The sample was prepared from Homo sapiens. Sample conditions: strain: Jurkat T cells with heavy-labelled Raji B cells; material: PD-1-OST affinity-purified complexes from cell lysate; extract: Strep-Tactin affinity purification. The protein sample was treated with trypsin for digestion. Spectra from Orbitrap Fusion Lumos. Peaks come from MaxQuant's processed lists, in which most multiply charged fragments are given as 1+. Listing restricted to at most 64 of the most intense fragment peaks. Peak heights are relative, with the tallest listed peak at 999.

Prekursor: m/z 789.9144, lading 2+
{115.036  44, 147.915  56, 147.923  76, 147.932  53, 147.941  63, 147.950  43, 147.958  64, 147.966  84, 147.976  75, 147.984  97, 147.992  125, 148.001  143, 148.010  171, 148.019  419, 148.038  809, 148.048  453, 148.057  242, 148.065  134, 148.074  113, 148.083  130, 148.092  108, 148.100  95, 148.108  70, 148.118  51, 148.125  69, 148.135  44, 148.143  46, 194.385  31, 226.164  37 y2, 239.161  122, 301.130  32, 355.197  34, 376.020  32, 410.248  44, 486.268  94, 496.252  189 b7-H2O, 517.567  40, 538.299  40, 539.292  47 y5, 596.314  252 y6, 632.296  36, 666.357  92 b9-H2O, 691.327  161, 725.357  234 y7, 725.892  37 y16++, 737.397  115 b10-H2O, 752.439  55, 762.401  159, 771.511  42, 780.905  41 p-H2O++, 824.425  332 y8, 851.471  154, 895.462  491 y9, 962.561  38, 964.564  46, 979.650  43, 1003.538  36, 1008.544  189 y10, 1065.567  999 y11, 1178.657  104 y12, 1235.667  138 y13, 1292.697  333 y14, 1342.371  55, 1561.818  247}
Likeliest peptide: GAGTGGLGLAVEGPSEAK[+8.0142]
Assignment confidence: confident
Other candidates: -
Elemental formula: C60[13C]6H111N17[15N]2O25
Calculated mass: 1577.8140 Da
Mass error: +0.1 ppm
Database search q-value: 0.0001
From protein: Filamin-A (FLNA, P21333)
Organism: Homo sapiens
Observed mass: 1577.814 Da